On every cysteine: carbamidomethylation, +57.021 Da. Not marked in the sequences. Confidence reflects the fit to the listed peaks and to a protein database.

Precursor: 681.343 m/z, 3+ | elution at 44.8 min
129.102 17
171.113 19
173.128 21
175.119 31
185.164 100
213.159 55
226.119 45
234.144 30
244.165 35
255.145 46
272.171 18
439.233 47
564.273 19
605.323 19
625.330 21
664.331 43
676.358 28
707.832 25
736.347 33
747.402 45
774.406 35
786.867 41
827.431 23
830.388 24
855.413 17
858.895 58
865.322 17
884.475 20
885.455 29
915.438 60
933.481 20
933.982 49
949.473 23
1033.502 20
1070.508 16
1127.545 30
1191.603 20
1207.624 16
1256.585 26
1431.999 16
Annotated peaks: {"234.144": "y2 +SK", "605.323": "y7", "676.358": "y8 +A", "747.402": "y9 +A", "884.475": "y10 +H", "1070.508": "y12 +DA", "1127.545": "y13 +G", "564.273": "y13^2", "1256.585": "y14 +E", "707.832": "y16^2 +SA", "736.347": "y17^2 +G", "786.867": "y18^2 +T", "830.388": "y19^2 +S", "858.895": "y20^2 +G", "915.438": "y21^2 +L", "213.159": "b2 +LV", "129.102": "y1-H2O", "185.164": "a2", "171.113": "internal LG"}
Sequence: LVLGSTGSAEGDAHAAAASAASK
Assignment confidence: 99%
PTMs: none
Monoisotopic mass: 2041.0076 Da
Share of listed intensity explained: 53%
Bonds covered: 14 of 22
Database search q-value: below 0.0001
Species: Toxoplasma gondii
Precursor neutral mass: 2041.007 Da

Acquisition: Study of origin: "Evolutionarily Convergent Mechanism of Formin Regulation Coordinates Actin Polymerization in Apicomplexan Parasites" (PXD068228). The specimen is from Toxoplasma gondii ME49. Bead-bound proteins boiled in reducing buffer, partly separated on 12% Bis-Tris gel, Coomassie-stained, excised, reduced, alkylated, trypsin-digested in gel; 2 h C18 nanoLC on Orbitrap Eclipse, data-dependent HCD MS2. Sample details: strain: ME49; extract: in-gel tryptic digest. Proteolysis was carried out with trypsin. Data were collected on Orbitrap Eclipse.